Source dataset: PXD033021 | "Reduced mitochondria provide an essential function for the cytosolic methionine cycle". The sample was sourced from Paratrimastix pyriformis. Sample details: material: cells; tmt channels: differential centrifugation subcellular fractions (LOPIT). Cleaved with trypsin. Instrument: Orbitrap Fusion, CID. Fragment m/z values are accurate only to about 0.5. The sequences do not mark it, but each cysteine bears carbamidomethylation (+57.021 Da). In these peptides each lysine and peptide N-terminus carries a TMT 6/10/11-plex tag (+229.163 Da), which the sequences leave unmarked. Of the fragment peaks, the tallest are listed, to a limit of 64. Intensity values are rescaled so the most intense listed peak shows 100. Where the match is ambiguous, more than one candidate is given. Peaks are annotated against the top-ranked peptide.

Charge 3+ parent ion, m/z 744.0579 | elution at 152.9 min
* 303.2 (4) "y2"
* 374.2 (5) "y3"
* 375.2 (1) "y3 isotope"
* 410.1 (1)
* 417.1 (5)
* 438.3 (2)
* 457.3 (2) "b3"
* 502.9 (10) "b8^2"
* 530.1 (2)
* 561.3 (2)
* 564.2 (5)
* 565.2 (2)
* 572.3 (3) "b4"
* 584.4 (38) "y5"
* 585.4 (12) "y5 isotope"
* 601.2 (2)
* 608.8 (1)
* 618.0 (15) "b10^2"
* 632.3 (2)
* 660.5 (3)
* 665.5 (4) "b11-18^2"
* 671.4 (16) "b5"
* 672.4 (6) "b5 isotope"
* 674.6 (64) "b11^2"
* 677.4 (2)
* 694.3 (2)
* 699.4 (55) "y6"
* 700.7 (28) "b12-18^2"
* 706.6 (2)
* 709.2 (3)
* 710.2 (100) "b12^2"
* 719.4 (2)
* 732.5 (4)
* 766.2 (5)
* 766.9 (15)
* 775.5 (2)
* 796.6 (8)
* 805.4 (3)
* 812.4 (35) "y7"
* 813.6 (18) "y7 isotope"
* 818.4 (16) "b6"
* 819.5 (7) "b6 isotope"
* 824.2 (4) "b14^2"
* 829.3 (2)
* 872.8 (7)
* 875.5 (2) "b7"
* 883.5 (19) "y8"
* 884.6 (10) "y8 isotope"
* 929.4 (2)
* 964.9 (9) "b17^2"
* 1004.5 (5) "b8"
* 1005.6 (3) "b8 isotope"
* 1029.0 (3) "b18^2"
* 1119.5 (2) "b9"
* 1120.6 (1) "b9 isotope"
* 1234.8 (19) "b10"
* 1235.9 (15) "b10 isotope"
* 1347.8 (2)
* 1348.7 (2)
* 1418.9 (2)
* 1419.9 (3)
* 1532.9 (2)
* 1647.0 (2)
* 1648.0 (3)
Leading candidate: GGLDVFGEDDLALDPLAQR (0.99)
Modified residues: only the fixed ones
Calculated mass: 2229.1480 Da
Error: +1.7 ppm
Share of listed intensity explained: 84%
Cleavages seen: 15 of 18
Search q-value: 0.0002
Organism: Paratrimastix pyriformis
Order taken from the database: G1-L3, P15-L16